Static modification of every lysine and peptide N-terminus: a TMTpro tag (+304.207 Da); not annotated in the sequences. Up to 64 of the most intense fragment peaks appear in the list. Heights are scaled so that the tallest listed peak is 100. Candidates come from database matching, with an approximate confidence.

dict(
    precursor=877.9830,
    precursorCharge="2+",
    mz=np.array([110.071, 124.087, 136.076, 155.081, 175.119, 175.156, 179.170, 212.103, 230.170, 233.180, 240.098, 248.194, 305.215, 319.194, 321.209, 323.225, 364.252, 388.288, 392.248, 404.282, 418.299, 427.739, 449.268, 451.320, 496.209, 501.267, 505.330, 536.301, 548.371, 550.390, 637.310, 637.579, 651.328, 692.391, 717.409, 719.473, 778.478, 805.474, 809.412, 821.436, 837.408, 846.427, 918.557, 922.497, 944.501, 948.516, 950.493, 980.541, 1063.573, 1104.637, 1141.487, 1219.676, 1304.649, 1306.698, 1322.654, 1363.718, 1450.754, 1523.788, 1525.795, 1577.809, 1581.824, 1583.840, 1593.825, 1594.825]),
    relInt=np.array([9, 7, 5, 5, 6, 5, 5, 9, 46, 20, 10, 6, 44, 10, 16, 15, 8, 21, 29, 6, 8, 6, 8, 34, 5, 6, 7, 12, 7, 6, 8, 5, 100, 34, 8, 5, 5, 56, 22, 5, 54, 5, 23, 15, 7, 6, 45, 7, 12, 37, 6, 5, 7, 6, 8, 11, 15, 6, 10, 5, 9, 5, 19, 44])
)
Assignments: 651.328 is b4, 805.474 is y5, 837.408 is b5, 950.493 is b6, 305.215 is intact tag, 1104.637 is y7, 451.320 is y1, 692.391 is y4, 392.248 is b1, 918.557 is y6, 809.412 is a5, 922.497 is a6, 536.301 is b3, 1063.573 is b7, 1363.718 is y10, 364.252 is a1, 449.268 is b2, 1304.649 is b10, 1306.698 is y9, 1219.676 is y8
Proposed peptides:
#1 SGSDWILN[-17.0265]GSK (confidence 0.70)
Neutral mass: 1753.951 Da

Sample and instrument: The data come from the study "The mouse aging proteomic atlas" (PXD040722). The sample material stems from Mus musculus. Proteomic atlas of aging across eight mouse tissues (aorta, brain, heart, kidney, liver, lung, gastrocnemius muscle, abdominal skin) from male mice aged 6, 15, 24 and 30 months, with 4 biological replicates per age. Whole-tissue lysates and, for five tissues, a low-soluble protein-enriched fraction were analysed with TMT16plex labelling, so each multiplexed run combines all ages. Sample conditions: strain: C57BL/6J; genotype: wild type; mixed in run: ages 6, 15, 24 and 30 months. Cleaved with trypsin. Measured on Orbitrap Fusion Lumos.